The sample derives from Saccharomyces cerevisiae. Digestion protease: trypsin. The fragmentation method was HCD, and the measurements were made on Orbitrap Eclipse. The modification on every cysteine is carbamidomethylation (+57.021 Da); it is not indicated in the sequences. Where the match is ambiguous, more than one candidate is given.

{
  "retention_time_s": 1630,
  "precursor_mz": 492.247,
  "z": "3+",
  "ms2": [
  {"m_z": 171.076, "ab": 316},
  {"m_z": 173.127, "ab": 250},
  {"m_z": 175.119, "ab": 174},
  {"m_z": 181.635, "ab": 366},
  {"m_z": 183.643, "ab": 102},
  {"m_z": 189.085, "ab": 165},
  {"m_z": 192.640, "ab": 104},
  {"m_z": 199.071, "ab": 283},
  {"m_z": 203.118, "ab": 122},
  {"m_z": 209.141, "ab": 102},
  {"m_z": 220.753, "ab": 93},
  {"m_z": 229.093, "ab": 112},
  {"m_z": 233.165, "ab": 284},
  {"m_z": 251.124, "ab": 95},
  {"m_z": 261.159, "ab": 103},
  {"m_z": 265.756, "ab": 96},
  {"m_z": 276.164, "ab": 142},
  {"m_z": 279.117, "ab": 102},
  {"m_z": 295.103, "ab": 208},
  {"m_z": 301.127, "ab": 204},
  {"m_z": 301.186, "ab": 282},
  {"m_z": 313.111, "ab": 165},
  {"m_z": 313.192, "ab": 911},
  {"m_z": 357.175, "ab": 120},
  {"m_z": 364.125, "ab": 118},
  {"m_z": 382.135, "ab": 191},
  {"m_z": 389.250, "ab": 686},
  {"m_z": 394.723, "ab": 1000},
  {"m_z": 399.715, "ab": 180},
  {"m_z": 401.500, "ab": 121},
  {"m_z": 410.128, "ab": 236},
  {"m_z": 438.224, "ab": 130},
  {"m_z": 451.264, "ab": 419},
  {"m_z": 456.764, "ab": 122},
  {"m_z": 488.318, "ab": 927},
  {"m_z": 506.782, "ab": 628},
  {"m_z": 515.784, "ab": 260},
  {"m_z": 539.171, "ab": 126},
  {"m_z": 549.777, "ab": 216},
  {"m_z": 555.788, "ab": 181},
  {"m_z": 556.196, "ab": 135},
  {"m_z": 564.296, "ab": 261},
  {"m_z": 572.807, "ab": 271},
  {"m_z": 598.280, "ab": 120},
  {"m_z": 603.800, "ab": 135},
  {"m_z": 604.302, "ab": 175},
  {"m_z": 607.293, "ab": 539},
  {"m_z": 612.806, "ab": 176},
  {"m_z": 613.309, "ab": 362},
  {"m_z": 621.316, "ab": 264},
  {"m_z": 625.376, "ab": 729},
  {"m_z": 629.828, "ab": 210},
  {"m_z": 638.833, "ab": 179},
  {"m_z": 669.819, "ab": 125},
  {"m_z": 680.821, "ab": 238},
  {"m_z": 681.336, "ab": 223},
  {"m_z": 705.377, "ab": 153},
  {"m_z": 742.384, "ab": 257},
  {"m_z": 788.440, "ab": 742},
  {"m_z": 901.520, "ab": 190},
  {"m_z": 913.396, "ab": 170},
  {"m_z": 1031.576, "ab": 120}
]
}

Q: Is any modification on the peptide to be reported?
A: Negative.

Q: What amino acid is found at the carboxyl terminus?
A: The residue is arginine (R).

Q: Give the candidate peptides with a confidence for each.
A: ESNNELYHVITR
Posterior probability: 99%

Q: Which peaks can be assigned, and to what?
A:
175.119: y1
276.164: y2
389.250: y3
488.318: y4
625.376: y5
313.192: y5^2
788.440: y6
394.723: y6^2
901.520: y7
451.264: y7^2
515.784: y8^2
572.807: y9^2
629.828: y10^2
506.782: y8-H2O^2
564.296: y9-NH3^2
621.316: y10-NH3^2
199.071: b2-H2O
313.111: b3-H2O
556.196: b5-H2O
189.085: a2
229.093: internal NN
301.127: internal YH
357.175: internal NEL